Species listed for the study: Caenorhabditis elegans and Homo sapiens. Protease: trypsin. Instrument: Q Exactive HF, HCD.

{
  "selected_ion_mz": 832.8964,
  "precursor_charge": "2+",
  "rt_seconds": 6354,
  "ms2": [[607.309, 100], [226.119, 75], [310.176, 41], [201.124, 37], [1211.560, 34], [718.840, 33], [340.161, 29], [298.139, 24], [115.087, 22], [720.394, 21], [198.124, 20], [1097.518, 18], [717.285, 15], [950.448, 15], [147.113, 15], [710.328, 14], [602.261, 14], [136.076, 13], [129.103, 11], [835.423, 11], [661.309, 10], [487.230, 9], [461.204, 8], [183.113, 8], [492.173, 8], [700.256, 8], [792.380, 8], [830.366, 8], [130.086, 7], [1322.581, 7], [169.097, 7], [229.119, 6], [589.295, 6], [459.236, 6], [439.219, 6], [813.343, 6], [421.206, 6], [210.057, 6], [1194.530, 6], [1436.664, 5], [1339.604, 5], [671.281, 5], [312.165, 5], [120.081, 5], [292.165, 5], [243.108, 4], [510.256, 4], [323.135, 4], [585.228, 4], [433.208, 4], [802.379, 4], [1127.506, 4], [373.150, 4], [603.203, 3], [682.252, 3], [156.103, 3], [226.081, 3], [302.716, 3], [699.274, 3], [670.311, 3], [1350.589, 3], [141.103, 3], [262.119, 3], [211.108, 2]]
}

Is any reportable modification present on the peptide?
No, nothing to report.

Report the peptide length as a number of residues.
Number of residues: 14.

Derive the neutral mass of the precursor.
1663.778 Da. Working: subtract the proton mass 1.00728 from the m/z, then multiply by 2.

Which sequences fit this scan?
{"EVPQNFDDIPAEYK": 0.99}

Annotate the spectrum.
607.309 → y5
226.119 → int(PQ)
310.176 → y2
201.124 → a2
1211.560 → y10
718.840 → y12++
340.161 → int(PQN)
298.139 → int(PAE)
720.394 → y6
198.124 → int(PQ-CO)
1097.518 → y9
717.285 → int(PQNFDD)
950.448 → y8
147.113 → y1
710.328 → y12-NH3++
602.261 → int(PQNFD)
136.076 → imm(Y)
129.103 → y1-H2O
835.423 → y7
661.309 → y11-H2O++
487.230 → int(PQNF)
461.204 → int(PAEY)
492.173 → int(NFDD)
830.366 → b7
130.086 → y1-NH3
1322.581 → y11-NH3
169.097 → int(PA)
229.119 → b2
589.295 → y5-H2O
439.219 → y3
813.343 → b7-NH3
421.206 → y3-H2O
1194.530 → y10-NH3
1436.664 → y12
120.081 → imm(F)
292.165 → y2-H2O
243.108 → int(QN)
510.256 → y4
802.379 → a7
670.311 → y11++
141.103 → int(PA-CO)
262.119 → int(NF)
211.108 → b2-H2O

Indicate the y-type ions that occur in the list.
y1, y2, y3, y4, y5, y6, y7, y8, y9, y10, y11 and y12.

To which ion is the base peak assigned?
Peak at m/z 607.309, assigned y5: the last 5 residues (PAEYK), charge 1+.

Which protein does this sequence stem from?
Fatty-acid and retinol-binding protein 2 (far-2, P34383, Caenorhabditis elegans), residues 22 to 35.

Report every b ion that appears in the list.
b2 and b7.